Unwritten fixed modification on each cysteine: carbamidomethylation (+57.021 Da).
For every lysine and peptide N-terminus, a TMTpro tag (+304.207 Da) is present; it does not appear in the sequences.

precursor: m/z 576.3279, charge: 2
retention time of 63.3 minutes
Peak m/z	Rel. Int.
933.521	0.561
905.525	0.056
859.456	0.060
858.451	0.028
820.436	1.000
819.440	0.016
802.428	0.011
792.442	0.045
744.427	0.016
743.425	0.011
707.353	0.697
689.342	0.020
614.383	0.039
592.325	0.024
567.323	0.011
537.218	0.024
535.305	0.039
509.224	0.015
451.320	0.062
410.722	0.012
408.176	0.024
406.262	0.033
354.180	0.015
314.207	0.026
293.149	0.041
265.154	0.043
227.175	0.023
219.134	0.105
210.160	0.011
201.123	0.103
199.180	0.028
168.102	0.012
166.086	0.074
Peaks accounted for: 219.134: y2; 406.262: b1; 535.305: b2; 592.325: b3; 707.353: b4; 820.436: b5; 933.521: b6; 201.123: y2-H2O; 314.207: y3-H2O; 689.342: b4-H2O; 802.428: b5-H2O; 792.442: a5; 905.525: a6; 567.323: precursor-H2O(2+); 199.180: internal LL-CO; 227.175: internal LL
Peptide candidates:
  TEGDLLLS (confidence 99%)
Modified residues: only the fixed ones
Molecular formula: C44[13C]7H87N9[15N]2O18
Theoretical neutral mass: 1150.6406 Da
Bond coverage: 6 of 7
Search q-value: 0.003
Taxon: Mus musculus
Order not fixed by the main ion series: L7-S8

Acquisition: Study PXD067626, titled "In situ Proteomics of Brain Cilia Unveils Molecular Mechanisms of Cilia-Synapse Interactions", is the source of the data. Sample origin: Mus musculus. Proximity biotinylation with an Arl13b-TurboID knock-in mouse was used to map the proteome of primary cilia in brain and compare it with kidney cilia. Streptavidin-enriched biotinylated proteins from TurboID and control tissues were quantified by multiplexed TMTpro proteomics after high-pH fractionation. Digested with trypsin. Acquired with HCD fragmentation.